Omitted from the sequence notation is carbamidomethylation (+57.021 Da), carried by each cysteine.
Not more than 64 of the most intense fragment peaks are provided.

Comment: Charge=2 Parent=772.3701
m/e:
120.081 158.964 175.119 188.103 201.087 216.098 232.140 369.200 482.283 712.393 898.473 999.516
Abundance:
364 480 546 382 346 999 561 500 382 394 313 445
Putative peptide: NTAEETWMVIHGR (0.99)
Intensity explained: 85% | Bonds covered: 8 of 12 | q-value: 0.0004 | From protein: Cytochrome b5 type B (Cyb5b, P04166) | Protein positions: 32-44 | Measured neutral mass: 1542.726 Da | Order taken from the database: N1-T2, A3-E5, M8-V9
Labelled peaks: y1 = 175.119 | a2 = 188.103 | internal AE = 201.087 | b2 = 216.098 | y2 = 232.140 | y3 = 369.200 | y4 = 482.283 | y6 = 712.393 | y7 = 898.473 | y8 = 999.516

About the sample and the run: This sample is of Rattus norvegicus origin. Conditions of this sample: method: nanoLC-MS/MS, data-dependent acquisition, label-free. Proteolysis was carried out with trypsin.